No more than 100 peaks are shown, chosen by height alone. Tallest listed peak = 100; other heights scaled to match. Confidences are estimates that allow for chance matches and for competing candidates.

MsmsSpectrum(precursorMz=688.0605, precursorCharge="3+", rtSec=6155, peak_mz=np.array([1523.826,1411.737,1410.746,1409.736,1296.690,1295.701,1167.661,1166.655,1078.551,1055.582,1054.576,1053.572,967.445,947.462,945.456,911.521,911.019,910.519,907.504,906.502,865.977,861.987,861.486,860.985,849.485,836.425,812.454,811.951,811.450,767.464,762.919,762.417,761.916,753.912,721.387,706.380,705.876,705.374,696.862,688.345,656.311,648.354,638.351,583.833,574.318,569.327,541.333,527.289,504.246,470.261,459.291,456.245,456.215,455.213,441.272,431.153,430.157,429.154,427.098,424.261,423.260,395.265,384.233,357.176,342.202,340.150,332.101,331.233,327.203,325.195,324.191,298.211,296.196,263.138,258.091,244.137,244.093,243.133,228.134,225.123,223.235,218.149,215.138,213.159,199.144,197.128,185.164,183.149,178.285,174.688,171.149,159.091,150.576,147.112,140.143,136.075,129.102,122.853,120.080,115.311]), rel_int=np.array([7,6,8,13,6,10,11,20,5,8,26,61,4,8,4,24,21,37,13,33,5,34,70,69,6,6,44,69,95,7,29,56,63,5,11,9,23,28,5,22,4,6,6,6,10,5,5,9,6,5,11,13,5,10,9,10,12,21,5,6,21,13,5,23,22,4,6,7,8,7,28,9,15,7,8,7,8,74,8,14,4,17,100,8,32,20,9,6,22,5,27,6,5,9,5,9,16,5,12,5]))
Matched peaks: y1 = 147.11; y2 = 218.15; y3 = 331.23; y4 = 459.29; y5 = 574.32; y6 = 721.39; y7 = 849.49; y8 = 906.50; y9 = 1053.57; y9^2+ = 527.29; y10 = 1166.66; y10^2+ = 583.83; y11 = 1295.70; y11^2+ = 648.35; y12 = 1409.74; y12^2+ = 705.37; y13^2+ = 761.92; y14^2+ = 811.45; y15^2+ = 860.99; y16^2+ = 910.52; b2 = 243.13; b3 = 342.20; b4 = 441.27; b7 = 767.46; y1-H2O = 129.10; y12-NH3^2+ = 696.86; b2-H2O = 225.12; b3-H2O = 324.19; b4-H2O = 423.26; a2 = 215.14; internal VV-CO = 171.15; internal LV-CO = 185.16; internal VV = 199.14; internal LV = 213.16; internal LN = 228.13; internal NE = 244.09; internal VVV = 298.21; internal VLN = 327.20; internal LNE = 357.18; internal VLNE = 456.25; internal LNEL = 470.26; internal NELF = 504.25; imm. F = 120.08; b2 M+1 = 244.14; b3-H2O M+1 = 325.20; b4-H2O M+1 = 424.26; y12^2+ M+1 = 705.88; y12^2+ M+2 = 706.38; y13^2+ M+1 = 762.42; y13^2+ M+2 = 762.92; y14^2+ M+1 = 811.95; y14^2+ M+2 = 812.45; y15^2+ M+1 = 861.49; y15^2+ M+2 = 861.99; y8 M+1 = 907.50; y16^2+ M+1 = 911.02; y16^2+ M+2 = 911.52; y9 M+1 = 1054.58; y9 M+2 = 1055.58; y10 M+1 = 1167.66; y12 M+1 = 1410.75; y12 M+2 = 1411.74
Best candidate: ELVVVLNELFGKFDQIAK
Match confidence: almost certain
Theoretical neutral mass: 2061.1510 Da
Precursor error: +4.2 ppm
Intensity explained: 83%
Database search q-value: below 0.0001
Protein match: Adenylate cyclase type 7 (ADCY7, P51828)

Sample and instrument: The sample is from Homo sapiens. Recorded for this sample: strain: U2OS; material: cells; genotype: overexpression of TMEM55B-GFP; extract: GFP immunoprecipitation, gel bands. The protease here was trypsin. Acquisition: HCD on Orbitrap Fusion Lumos.